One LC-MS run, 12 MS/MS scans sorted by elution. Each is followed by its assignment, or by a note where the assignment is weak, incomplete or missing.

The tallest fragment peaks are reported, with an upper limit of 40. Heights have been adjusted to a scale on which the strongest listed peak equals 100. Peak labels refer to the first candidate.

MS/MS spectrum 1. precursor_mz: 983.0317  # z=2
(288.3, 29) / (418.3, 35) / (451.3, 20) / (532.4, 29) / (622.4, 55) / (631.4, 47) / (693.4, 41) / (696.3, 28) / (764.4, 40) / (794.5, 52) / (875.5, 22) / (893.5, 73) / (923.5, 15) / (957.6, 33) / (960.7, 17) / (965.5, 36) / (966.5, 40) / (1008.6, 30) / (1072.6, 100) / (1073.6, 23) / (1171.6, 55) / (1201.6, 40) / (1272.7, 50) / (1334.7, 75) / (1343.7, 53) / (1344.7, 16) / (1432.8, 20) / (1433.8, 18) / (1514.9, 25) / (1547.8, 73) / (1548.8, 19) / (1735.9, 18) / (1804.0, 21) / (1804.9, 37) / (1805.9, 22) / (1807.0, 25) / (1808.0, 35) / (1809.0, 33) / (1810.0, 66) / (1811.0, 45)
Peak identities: y(1) (451.3), y(3) (622.4), y(4) (693.4), y(5) (764.4), y(6) (893.5), y(7) (1008.6), y(8) (1171.6), y(9) (1334.7), y(11) (1547.8), b(1) (418.3), b(2) (532.4), b(3) (631.4), b(4) (794.5), b(5) (957.6), b(6) (1072.6), b(7) (1201.6), b(8) (1272.7), b(9) (1343.7), b(11) (1514.9), y(6)-H2O (875.5), b(6) 13C (1073.6), b(9) 13C (1344.7), y(11) 13C (1548.8)
Suggested sequence: (+304.21)-INVYYN(+0.98)EAAGNK(+304.21)
Posterior probability: 0.99
Cleavages seen: 10 of 11 | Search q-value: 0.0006 | Order not fixed by the main ion series: G10-N11

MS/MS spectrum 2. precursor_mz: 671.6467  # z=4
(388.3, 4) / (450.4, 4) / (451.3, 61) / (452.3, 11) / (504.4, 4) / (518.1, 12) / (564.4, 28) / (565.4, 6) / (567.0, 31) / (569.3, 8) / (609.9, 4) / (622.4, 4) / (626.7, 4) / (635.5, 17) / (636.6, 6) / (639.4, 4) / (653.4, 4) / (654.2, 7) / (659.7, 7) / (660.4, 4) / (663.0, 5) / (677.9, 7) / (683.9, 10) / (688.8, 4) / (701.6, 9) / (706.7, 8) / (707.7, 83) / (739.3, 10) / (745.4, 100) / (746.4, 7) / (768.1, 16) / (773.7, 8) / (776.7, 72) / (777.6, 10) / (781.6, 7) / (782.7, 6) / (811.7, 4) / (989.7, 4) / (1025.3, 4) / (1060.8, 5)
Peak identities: y(1) (451.3), y(2) (564.4), y(3) (635.5), y(4) (706.7), y(8) 2+ (567.0), b(11) 2+ (776.7), b(15) 2+ (989.7), b(16) 2+ (1025.3), b(16) 3+ (683.9), b(17) 2+ (1060.8), b(17) 3+ (707.7), b(18) 3+ (745.4), b(11) 3+ or y(7) 2+ (518.1), y(1) 13C (452.3), y(2) 13C (565.4), y(3) 13C (636.6)
Suggested sequence: QQVHVELDVAK(+304.21)PDLTAALK(+304.21)
Posterior probability: 0.90
Cleavages seen: 5 of 18 | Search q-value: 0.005 | Order not fixed by the main ion series: Q1-K11, P12-T15

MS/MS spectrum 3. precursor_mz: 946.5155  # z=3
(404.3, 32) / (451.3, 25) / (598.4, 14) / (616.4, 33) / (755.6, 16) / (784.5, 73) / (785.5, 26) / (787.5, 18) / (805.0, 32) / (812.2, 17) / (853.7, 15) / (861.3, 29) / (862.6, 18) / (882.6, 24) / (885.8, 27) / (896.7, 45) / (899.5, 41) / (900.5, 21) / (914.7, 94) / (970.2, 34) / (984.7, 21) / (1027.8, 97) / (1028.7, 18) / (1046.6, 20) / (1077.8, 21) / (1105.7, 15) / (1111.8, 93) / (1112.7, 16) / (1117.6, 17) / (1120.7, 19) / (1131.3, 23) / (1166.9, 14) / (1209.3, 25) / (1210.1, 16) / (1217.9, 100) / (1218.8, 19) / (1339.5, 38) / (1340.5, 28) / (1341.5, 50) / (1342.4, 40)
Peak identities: y(1) (451.3), y(2) (598.4), y(4) (784.5), y(5) (899.5), y(6) (1046.6), y(7) (1117.6), y(14) 2+ (1111.8), y(16) 2+ (1217.9), y(16) 3+ (812.2), b(1) (404.3), b(3) (616.4), b(5) (1105.7), b(9) 2+ (787.5), b(10) 2+ (861.3), b(11) 2+ (896.7), b(12) 2+ (970.2), b(13) 2+ (1027.8), b(15) 2+ (1120.7), y(4) 13C (785.5), y(5) 13C (900.5)
Suggested sequence: (+304.21)-VPDGK(+304.21)PENQFAFN(+0.98)GEFK(+304.21)
Posterior probability: 0.98
Cleavages seen: 10 of 16 | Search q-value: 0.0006 | Order not fixed by the main ion series: P2-D3, G4-K5, P6-Q9, G14-E15

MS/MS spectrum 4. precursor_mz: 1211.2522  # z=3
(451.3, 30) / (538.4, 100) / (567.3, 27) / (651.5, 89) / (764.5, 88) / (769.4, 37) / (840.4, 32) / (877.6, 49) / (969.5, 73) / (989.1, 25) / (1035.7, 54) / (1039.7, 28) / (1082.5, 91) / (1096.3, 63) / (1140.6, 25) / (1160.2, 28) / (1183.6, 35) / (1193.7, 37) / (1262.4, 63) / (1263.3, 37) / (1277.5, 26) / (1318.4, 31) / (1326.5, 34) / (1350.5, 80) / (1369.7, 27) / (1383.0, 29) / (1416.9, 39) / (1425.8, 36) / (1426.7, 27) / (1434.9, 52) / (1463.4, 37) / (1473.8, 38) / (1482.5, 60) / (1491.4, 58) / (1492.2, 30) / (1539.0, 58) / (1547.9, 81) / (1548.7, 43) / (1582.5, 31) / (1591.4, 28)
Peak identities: y(1) (451.3), y(2) (538.4), y(3) (651.5), y(4) (764.5), y(5) (877.6), y(7) (1035.7), y(18) 2+ (989.1), y(19) 2+ (1039.7), y(20) 2+ (1096.3), y(21) 2+ (1160.2), y(23) 2+ (1262.4), y(24) 2+ (1326.5), y(25) 2+ (1383.0), b(20) 2+ (1082.5), b(28) 2+ (1434.9), b(29) 2+ (1491.4), b(30) 2+ (1547.9), b(31) 2+ (1591.4), b(28)-H2O 2+ (1425.8)
Suggested sequence: ESESC(+57.02)DC(+57.02)LQGFQLTHSLGGGTGSGMGTLLISK(+304.21)
Posterior probability: 0.90
Cleavages seen: 14 of 31 | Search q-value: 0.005 | Order not fixed by the main ion series: E1-C7, G10-F11, H15-G20, T21-M25, G26-T27

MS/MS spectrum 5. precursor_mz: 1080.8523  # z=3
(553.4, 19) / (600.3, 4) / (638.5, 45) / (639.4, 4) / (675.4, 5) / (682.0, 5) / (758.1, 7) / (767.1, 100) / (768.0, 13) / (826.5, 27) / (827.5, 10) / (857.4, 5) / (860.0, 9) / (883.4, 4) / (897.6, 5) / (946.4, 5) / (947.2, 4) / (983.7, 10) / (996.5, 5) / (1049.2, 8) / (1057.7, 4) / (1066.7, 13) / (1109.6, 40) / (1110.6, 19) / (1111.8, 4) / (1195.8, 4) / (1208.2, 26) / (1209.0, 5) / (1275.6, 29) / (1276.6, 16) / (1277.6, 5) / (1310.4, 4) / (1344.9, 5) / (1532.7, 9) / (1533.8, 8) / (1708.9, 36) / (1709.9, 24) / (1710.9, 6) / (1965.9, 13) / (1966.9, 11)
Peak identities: y(7) (675.4), y(11) 2+ (553.4), y(13) (1275.6), y(13) 2+ (638.5), y(14) 2+ (682.0), y(16) (1532.7), y(16) 2+ (767.1), y(18) 2+ (860.0), y(22) 2+ (1066.7), y(25) 2+ (1208.2), y(27) 2+ (1310.4), b(5) (826.5), b(7) (996.5), b(8) (1109.6), b(14) (1708.9), b(17) (1965.9), b(17) 2+ (983.7), y(16)-H2O 2+ (758.1), y(22)-H2O 2+ (1057.7), b(5) 13C (827.5), b(8) 13C (1110.6), y(13) 13C (1276.6), b(14) 13C (1709.9), b(17) 13C (1966.9)
Suggested sequence: (+304.21)-GFIGFP(+15.99)GLP(+15.99)GDQGEP(+15.99)GSP(+15.99)GP(+15.99)P(+15.99)GFSGIDGAR
Posterior probability: 0.40
Runners-up: none of these 0.60

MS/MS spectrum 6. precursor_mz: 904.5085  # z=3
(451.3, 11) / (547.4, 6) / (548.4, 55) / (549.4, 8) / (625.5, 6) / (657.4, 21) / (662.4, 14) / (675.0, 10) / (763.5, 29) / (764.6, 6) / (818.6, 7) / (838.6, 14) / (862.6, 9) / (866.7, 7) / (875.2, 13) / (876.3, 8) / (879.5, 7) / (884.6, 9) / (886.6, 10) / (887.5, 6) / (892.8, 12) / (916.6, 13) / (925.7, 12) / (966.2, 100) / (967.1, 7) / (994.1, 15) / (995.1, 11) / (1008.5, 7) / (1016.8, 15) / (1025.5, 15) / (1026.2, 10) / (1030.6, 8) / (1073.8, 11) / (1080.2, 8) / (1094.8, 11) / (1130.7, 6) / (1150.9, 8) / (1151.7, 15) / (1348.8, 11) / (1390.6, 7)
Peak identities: y(1) (451.3), y(2) (548.4), y(3) (662.4), y(4) (763.5), y(5) (862.6), y(18) 2+ (1080.2), y(19) 2+ (1130.7), b(7) (1008.5), b(9) 2+ (625.5), b(10) (1348.8), b(10) 2+ (675.0), b(13) 2+ (818.6), b(14) 2+ (875.2), b(15) 2+ (925.7), b(17) 2+ (1025.5), b(15)-H2O 2+ (916.6), b(16)-H2O 2+ (966.2), b(17)-H2O 2+ (1016.8), b(18)-H2O 2+ (1073.8), y(2) 13C (549.4), y(4) 13C (764.6)
Suggested sequence: (+304.21)-FTAN(+0.98)VGIQIVGDDLTVTNPK(+304.21)
Posterior probability: 0.90
Cleavages seen: 12 of 19 | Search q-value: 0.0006 | Order not fixed by the main ion series: A3-I7, Q8-I9, G11-D13

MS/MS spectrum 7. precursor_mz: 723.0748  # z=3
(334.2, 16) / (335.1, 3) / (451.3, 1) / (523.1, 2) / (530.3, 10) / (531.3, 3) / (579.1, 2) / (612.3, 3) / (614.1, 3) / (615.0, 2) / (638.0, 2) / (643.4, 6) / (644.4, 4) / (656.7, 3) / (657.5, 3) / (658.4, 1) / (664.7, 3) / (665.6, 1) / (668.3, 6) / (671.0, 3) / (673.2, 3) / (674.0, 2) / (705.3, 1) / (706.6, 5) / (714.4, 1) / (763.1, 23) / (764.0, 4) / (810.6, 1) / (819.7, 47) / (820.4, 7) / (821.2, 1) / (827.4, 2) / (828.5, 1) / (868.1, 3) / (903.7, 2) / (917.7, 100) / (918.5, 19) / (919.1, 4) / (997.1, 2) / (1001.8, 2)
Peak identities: y(3) (334.2), y(5) (530.3), y(6) (643.4), b(10) 2+ (656.7), b(11) 2+ (706.6), b(12) 2+ (763.1), b(13) 2+ (819.7), b(14) 2+ (868.1), b(15) 2+ (917.7), y(5) 13C (531.3)
Suggested sequence: (+304.21)-HIADLAGNSEVILPVPAF
Posterior probability: 0.90
Cleavages seen: 6 of 17 | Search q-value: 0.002 | Order not fixed by the main ion series: H1-E10, P16-F18

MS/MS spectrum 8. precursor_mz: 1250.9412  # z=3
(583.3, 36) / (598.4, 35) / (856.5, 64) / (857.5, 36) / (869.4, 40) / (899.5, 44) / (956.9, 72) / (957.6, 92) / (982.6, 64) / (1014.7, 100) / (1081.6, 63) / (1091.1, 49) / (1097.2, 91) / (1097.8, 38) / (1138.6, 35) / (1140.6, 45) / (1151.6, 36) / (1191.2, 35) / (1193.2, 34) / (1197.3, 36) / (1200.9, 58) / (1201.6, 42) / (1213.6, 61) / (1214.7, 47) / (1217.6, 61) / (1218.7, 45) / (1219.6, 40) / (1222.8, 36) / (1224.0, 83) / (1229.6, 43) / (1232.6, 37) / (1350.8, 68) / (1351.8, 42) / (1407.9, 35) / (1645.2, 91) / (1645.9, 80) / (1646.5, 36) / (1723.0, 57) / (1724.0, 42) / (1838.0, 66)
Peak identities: y(5) (583.3), y(8) (856.5), y(11) (1217.6), y(16) 2+ (899.5), y(17) 2+ (956.9), y(18) 2+ (1014.7), b(5) (869.4), b(6) (982.6), b(7) (1081.6), b(8) (1138.6), b(10) (1350.8), b(11) (1407.9), b(14) (1723.0), b(15) (1838.0), y(22) 2+ or b(20)-H2O 2+ (1200.9), y(8) 13C (857.5), y(11) 13C (1218.7), b(10) 13C (1351.8), b(14) 13C (1724.0)
Suggested sequence: (+304.21)-SSYLNIVGLVGSIDN(+0.98)DFC(+57.02)GTDM(+15.99)TIGTDSALHR picked at isotope +1
Posterior probability: 0.90
Cleavages seen: 12 of 31 | Order not fixed by the main ion series: S1-N5, L9-V10, S12-D14, F17-D21, M22-I24, G25-D27, S28-R32

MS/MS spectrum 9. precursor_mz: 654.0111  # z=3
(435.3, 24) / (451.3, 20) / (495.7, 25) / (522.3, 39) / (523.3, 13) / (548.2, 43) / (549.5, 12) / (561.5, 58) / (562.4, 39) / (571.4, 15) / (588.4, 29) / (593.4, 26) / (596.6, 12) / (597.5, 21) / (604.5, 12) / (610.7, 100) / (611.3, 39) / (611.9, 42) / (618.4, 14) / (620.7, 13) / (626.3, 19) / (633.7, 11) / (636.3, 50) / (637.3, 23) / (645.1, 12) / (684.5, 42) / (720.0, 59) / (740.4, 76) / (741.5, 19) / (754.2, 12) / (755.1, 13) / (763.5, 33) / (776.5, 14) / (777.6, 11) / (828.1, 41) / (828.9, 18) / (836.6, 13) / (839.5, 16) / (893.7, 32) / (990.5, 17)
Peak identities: y(3) (435.3), y(4) (522.3), y(5) (593.4), y(6) (740.4), y(7) (839.5), b(4) (776.5), b(6) (990.5), b(7) 2+ (561.5), b(8) 2+ (610.7), b(9) 2+ (684.5), b(10) 2+ (720.0), b(11) 2+ (763.5), b(13) 2+ (893.7), b(12)-H2O 2+ (828.1), y(4) 13C (523.3), y(6) 13C (741.5)
Suggested sequence: (+304.21)-VEQDVDMVFASFIR
Posterior probability: 0.90
Cleavages seen: 8 of 13 | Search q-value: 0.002 | Order not fixed by the main ion series: V1-D4, V5-D6, F12-I13

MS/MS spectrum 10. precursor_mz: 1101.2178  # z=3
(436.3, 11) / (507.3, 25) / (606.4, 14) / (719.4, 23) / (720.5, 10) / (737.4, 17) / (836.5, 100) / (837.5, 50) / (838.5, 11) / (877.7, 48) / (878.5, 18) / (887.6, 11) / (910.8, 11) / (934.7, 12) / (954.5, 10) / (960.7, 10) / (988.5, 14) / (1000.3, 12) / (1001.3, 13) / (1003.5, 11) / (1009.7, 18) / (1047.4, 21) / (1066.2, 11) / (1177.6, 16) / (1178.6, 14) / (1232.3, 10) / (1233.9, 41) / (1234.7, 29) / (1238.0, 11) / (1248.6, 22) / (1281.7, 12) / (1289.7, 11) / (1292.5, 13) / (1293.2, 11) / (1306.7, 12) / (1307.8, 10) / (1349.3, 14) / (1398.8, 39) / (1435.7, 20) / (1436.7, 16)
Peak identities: y(4) (436.3), y(5) (507.3), y(6) (606.4), y(7) (719.4), y(11) (1177.6), y(12) (1306.7), y(13) (1435.7), y(22) 2+ (1233.9), b(4) (737.4), b(5) (836.5), b(13) 2+ (877.7), b(20) 2+ (1292.5), y(12)-NH3 (1289.7), y(7) 13C (720.5), b(5) 13C (837.5), y(11) 13C (1178.6), y(12) 13C (1307.8), y(13) 13C (1436.7)
Suggested sequence: (+304.21)-ITAFVPNDGC(+57.02)LNFIEEN(+0.98)DEVLVAGFGR
Posterior probability: 0.75
Runners-up: none of these 0.25

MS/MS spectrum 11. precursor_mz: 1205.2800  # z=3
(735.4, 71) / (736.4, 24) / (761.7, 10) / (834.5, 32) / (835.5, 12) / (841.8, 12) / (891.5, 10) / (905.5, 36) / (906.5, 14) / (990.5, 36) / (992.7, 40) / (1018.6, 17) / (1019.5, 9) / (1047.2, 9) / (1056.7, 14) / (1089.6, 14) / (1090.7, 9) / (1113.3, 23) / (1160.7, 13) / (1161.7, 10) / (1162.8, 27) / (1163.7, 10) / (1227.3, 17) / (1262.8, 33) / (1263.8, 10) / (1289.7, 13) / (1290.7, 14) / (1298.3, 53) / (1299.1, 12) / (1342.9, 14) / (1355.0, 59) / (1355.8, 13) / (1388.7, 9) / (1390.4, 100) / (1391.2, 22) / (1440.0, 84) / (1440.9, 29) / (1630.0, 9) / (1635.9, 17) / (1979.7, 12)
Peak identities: y(7) (735.4), y(8) (834.5), y(9) (905.5), y(10) (1018.6), y(11) (1089.6), y(12) (1160.7), y(13) (1289.7), y(14) (1388.7), y(16) (1630.0), b(5) (891.5), b(14) 2+ (992.7), b(15) 2+ (1056.7), b(16) 2+ (1113.3), b(17) 2+ (1162.8), b(18) 2+ (1227.3), b(19) 2+ (1262.8), b(20) 2+ (1298.3), b(21) 2+ (1355.0), b(22) 2+ (1390.4), b(23) 2+ (1440.0), y(7) 13C (736.4), y(8) 13C (835.5), y(9) 13C (906.5), y(10) 13C (1019.5), y(11) 13C (1090.7), y(12) 13C (1161.7)
Suggested sequence: (+304.21)-SLRDDYEVSC(+57.02)PELDQLVEAALAVPGVYGSR picked at isotope +1
Posterior probability: 0.90
Cleavages seen: 11 of 29 | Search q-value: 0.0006 | Order not fixed by the main ion series: S1-D5, Y6-D14, P24-R30

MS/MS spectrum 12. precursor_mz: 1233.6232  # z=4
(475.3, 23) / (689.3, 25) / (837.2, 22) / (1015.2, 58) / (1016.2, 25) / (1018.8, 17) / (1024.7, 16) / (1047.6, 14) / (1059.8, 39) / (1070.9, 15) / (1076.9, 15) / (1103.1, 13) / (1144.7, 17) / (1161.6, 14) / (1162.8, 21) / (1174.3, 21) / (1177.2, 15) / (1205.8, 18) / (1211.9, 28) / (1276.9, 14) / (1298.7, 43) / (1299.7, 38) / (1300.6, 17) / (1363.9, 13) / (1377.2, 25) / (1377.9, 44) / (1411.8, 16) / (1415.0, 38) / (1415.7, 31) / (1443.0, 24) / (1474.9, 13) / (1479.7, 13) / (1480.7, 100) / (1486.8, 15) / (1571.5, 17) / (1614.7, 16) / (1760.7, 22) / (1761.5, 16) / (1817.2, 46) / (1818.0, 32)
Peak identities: y(4) (475.3), y(6) (689.3), y(12) (1298.7), y(13) (1411.8), y(20) 2+ (1276.9), y(22) 2+ (1363.9), y(24) 2+ (1443.0), b(6) (1024.7), b(9) (1415.7), b(11) 2+ (837.2), b(16) 2+ (1059.8), b(24) 2+ (1614.7), b(26) 2+ (1760.7), b(27) 2+ (1817.2), b(17) 2+ or y(17)-H2O 2+ (1103.1), y(12) 13C (1299.7)
Suggested sequence: (+304.21)-LC(+57.02)YVALDFEQEMATAASSSSLEK(+304.21)SYELPDGQVITIGNER picked at isotope +1
Posterior probability: 0.90
Cleavages seen: 12 of 38 | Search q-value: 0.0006 | Order not fixed by the main ion series: L1-L6, D7-E9, Q10-E11, M12-A15, S20-S24, Y25-E26, P28-I33, T34-I35, G36-R39

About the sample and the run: The sample originates from Homo sapiens. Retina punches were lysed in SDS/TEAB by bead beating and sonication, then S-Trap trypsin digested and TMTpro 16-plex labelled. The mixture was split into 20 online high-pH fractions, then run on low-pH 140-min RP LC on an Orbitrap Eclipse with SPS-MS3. Sample details: material: retina (macular punch inferior to fovea); mixed in multiplex: post-mortem interval 12 h and 18 h, 7 donors; fraction: high pH fraction 27% acetonitrile. Proteins were digested with trypsin. Spectra from Orbitrap Eclipse, fragmentation method CID. Fragments were measured at unit resolution, so match them within 0.5 m/z.